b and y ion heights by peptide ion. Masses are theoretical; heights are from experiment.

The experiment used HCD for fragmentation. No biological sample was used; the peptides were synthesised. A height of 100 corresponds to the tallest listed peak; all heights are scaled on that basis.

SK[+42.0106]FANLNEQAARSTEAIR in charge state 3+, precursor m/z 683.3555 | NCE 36
175.119: 16 [y1];
258.145: 40 [b2];
359.240: 9 [y3];
405.213: 11 [b3];
487.773: 1 [y9++];
551.802: 10 [y10++];
589.330: 1 [y5];
616.323: 3 [y11++];
673.345: 12 [y12++];
676.362: 6 [y6];
729.887: 12 [y13++];
786.908: 26 [y14++];
822.427: 55 [y15++];
895.961: 100 [y16++]

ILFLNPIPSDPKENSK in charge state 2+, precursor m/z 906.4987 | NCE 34
147.113: 7 [y1];
227.175: 55 [b2];
234.145: 3 [y2];
348.188: 6 [y3];
374.244: 38 [b3];
477.230: 8 [y4];
487.328: 3 [b4];
501.249: 8 [y9++];
601.371: 4 [b5];
605.325: 2 [y5];
606.317: 3 [y11++];
663.338: 1 [y12++];
698.424: 4 [b6];
702.378: 100 [y6];
817.405: 5 [y7];
904.437: 4 [y8];
1001.490: 78 [y9];
1114.574: 5 [y10];
1211.627: 36 [y11];
1325.670: 9 [y12];
1438.754: 2 [y13]

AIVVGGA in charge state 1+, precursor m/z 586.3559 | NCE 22
147.076: 2 [y2];
185.128: 3 [b2];
204.098: 2 [y3];
284.197: 37 [b3];
303.166: 69 [y4];
383.265: 100 [b4];
402.235: 27 [y5];
440.287: 70 [b5];
497.308: 51 [b6]

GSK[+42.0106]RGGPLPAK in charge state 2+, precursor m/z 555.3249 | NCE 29
147.113: 23 [y1];
218.150: 7 [y2];
315.203: 81 [y3];
341.685: 1 [b7++];
398.227: 5 [b8++];
446.754: 20 [b9++];
471.267: 3 [b4];
482.272: 8 [b10++];
528.289: 1 [b5];
585.310: 5 [b6];
639.382: 2 [y7];
682.363: 1 [b7];
795.447: 100 [b8];
963.537: 24 [b10]

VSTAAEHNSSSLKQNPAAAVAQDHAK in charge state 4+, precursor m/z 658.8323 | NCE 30
147.113: 5 [y1];
187.108: 28 [b2];
218.150: 2 [y2];
335.169: 12 [y6++];
355.209: 14 [y3];
384.704: 14 [y7++];
420.222: 14 [y8++];
455.741: 9 [y9++];
470.236: 12 [y4];
518.922: 2 [b15+++];
539.786: 12 [y11++];
551.273: 9 [b16+++];
574.952: 12 [b17+++];
598.294: 21 [y5];
598.631: 7 [b18+++];
608.318: 5 [y18+++];
622.310: 5 [b19+++];
669.331: 100 [y6];
692.019: 7 [y20+++];
724.884: 7 [y14++];
735.033: 5 [y21+++];
758.712: 14 [y22+++];
768.400: 47 [y7];
777.879: 70 [b15++];
782.391: 23 [y23+++];
816.074: 47 [y24+++];
839.437: 63 [y8];
845.085: 49 [y25+++];
861.924: 12 [b17++];
897.442: 21 [b18++];
910.474: 56 [y9];
911.974: 2 [y18++];
932.961: 23 [b19++];
968.995: 9 [y19++];
981.511: 9 [y10];
982.495: 7 [b20++];
1078.564: 16 [y11];
1184.554: 7 [b12]

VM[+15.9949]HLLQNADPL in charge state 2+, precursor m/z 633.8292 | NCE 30
229.155: 100 [y2];
344.182: 7 [y3];
384.170: 5 [b3];
426.723: 2 [b7++];
462.242: 2 [b8++];
497.254: 11 [b4];
519.755: 4 [b9++];
610.338: 10 [b5];
738.397: 7 [b6];
852.440: 4 [b7];
923.477: 6 [b8];
1038.504: 28 [b9]

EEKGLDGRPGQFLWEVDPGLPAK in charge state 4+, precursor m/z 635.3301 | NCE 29
147.113: 10 [y1];
259.092: 2 [b2];
291.684: 28 [y6++];
315.203: 48 [y3];
349.198: 8 [y7++];
428.287: 3 [y4];
443.225: 2 [b8++];
485.308: 9 [y5];
538.607: 3 [b14+++];
557.293: 2 [b5];
582.361: 100 [y6];
584.291: 17 [b11++];
657.826: 32 [b12++];
672.320: 6 [b6];
697.388: 28 [y7];
714.367: 44 [b13++];
796.456: 24 [y8];
807.407: 25 [b14++];
827.435: 3 [y15++];
871.928: 32 [b15++];
885.442: 4 [b8];
921.463: 2 [b16++];
925.499: 17 [y9];
978.976: 6 [b17++];
1111.578: 12 [y10];
1112.555: 6 [b20++]

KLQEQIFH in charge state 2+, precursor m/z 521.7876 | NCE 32
156.077: 100 [y1];
242.186: 6 [b2];
303.145: 40 [y2];
314.177: 1 [b5++];
370.245: 5 [b3];
416.229: 9 [y3];
544.288: 5 [y4];
627.346: 10 [b5];
673.330: 13 [y5];
740.430: 15 [b6];
801.389: 21 [y6];
887.499: 19 [b7];
914.473: 25 [y7]

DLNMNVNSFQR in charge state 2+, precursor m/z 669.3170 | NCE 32
175.119: 24 [y1];
229.118: 47 [b2];
303.178: 13 [y2];
343.161: 59 [b3];
450.246: 20 [y3];
474.202: 8 [b4];
537.278: 28 [y4];
555.261: 1 [y9++];
588.245: 3 [b5];
651.321: 100 [y5];
687.313: 4 [b6];
750.389: 49 [y6];
864.432: 81 [y7];
995.473: 47 [y8];
1109.516: 25 [y9]

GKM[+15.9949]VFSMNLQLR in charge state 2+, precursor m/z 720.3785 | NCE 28
175.119: 12 [y1];
186.124: 38 [b2];
288.203: 8 [y2];
333.159: 17 [b3];
416.262: 9 [y3];
432.228: 24 [b4];
529.346: 7 [y4];
579.296: 18 [b5];
627.820: 10 [y10++];
643.389: 12 [y5];
666.328: 6 [b6];
691.868: 12 [y11++];
774.429: 21 [y6];
797.368: 3 [b7];
861.461: 80 [y7];
1008.530: 100 [y8];
1024.495: 3 [b9];
1107.598: 62 [y9];
1152.554: 4 [b10];
1254.633: 24 [y10]

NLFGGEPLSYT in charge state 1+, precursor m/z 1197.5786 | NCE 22
370.161: 1 [y3];
375.203: 2 [b3];
580.298: 100 [y5];
618.288: 19 [b6];
709.340: 4 [y6];
715.341: 2 [b7];
766.362: 3 [y7];
823.383: 10 [y8];
828.425: 18 [b8];
915.457: 20 [b9];
970.452: 15 [y9];
1078.520: 26 [b10];
1083.536: 2 [y10]

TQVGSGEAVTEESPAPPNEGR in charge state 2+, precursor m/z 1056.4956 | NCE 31
175.119: 5 [y1];
230.114: 54 [b2];
232.140: 12 [y2];
329.182: 8 [b3];
361.183: 3 [y3];
473.235: 3 [b5];
572.279: 12 [y5];
659.299: 5 [b7];
669.331: 100 [y6];
730.337: 9 [b8];
740.369: 5 [y7];
829.405: 7 [b9];
837.421: 56 [y8];
924.453: 35 [y9];
1053.496: 25 [y10];
1182.539: 17 [y11];
1283.586: 68 [y12];
1382.655: 26 [y13];
1453.692: 21 [y14];
1639.756: 7 [y16];
1726.788: 6 [y17];
1783.809: 14 [y18];
1882.878: 4 [y19]

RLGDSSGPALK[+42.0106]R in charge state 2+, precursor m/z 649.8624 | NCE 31
175.119: 38 [y1];
270.192: 2 [b2];
345.224: 13 [y2];
385.693: 3 [b8++];
421.212: 3 [b9++];
442.241: 100 [b4];
616.305: 2 [b6];
626.398: 3 [y5];
673.326: 11 [b7];
683.420: 4 [y6];
770.452: 2 [y7];
841.416: 16 [b9];
857.484: 96 [y8];
954.500: 28 [b10];
972.511: 7 [y9];
1029.532: 12 [y10];
1124.606: 25 [b11];
1142.616: 18 [y11]

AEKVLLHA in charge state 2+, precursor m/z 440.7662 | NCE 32
201.087: 21 [b2];
227.114: 100 [y2];
329.182: 8 [b3];
340.198: 34 [y3];
340.726: 20 [y6++];
396.242: 25 [b7++];
405.248: 14 [y7++];
428.250: 17 [b4];
453.282: 35 [y4];
541.334: 15 [b5];
552.350: 53 [y5];
654.419: 23 [b6];
680.445: 40 [y6];
809.488: 5 [y7]